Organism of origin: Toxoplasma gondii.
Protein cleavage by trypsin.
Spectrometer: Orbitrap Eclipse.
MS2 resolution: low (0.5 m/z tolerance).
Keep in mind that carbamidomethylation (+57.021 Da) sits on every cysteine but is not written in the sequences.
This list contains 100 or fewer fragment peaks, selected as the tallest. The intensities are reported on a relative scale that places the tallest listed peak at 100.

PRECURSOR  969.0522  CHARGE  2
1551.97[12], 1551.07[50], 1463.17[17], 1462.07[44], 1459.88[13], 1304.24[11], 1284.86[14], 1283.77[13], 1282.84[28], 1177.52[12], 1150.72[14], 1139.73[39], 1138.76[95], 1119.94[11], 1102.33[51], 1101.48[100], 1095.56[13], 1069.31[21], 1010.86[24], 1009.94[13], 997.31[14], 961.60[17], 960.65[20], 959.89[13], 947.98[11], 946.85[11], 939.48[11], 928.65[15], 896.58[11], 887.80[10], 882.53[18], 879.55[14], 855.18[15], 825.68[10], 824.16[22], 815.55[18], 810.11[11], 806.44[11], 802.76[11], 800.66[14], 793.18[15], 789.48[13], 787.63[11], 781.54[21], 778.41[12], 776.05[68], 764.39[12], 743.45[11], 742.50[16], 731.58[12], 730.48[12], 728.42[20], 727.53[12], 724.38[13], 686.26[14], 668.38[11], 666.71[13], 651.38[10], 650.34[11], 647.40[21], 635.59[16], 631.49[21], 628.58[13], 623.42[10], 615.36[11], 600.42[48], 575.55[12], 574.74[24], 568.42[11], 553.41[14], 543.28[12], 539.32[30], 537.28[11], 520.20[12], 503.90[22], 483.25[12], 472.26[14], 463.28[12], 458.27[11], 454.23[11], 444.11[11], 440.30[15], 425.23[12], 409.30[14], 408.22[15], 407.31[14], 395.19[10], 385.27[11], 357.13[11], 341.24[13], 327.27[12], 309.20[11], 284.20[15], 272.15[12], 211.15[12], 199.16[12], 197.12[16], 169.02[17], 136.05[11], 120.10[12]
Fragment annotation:
600.42,y6
728.42,y8 +GA
815.55,y9 +S
928.65,y10 +L
1138.76,y12 +PL
1462.07,y15 +PLL
896.58,b9
284.20,b3-H2O
458.27,b5-H2O
668.38,b7-H2O
781.54,b8-H2O
1139.73,y12 13C
1463.17,y15 13C
Proposed peptide: TSLSSPLLPLLSGAPGADLK
Match probability: 0.90
Runners-up: nothing close
Chemical formula: C87H149N21O28 | Monoisotopic mass: 1936.0881 Da | Backbone bonds with an ion: 7 of 19 | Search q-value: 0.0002 | Protein: Myb family DNA-binding domain-containing protein (TGME49_321450, S8FBK3) | Residues: 3032-3051 | Organism: Toxoplasma gondii | Neutral mass: 1936.090 Da | Order taken from the database: T1-S5, P6-L8, G13-A14, P15-K20